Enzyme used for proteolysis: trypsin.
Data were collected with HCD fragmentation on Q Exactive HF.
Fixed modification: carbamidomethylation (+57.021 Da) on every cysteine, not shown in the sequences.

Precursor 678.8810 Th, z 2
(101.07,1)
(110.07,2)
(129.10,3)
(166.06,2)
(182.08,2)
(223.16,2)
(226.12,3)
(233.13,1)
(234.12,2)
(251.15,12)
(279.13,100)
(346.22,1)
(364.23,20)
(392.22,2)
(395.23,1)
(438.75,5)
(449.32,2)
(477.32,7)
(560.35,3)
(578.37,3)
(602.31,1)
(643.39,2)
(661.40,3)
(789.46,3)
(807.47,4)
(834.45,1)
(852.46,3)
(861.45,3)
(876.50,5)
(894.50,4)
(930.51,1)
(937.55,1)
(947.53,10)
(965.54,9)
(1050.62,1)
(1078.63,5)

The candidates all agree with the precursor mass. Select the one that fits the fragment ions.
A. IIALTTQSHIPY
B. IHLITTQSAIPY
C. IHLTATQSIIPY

Answer: B, IHLITTQSAIPY. In terms of matched b and y ions, the counts are 5 for A, 10 for B and 8 for C.

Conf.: high
Marked peaks:
* 182.08 = y1+
* 279.13 = y2+
* 251.15 = b2+
* 364.23 = b3+
* 477.32 = b4+
* 578.37 = b5+
* 807.47 = b7+
* 894.50 = b8+
* 965.54 = b9+
* 1078.63 = b10+
* 346.22 = b3-H2O+
* 560.35 = b5-H2O+
* 661.40 = b6-H2O+
* 789.46 = b7-H2O+
* 395.23 = b7-H2O++
* 876.50 = b8-H2O+
* 438.75 = b8-H2O++
* 947.53 = b9-H2O+
* 223.16 = a2+
* 449.32 = a4+
* 937.55 = a9+
* 1050.62 = a10+
* 101.07 = immonium Q
* 110.07 = immonium H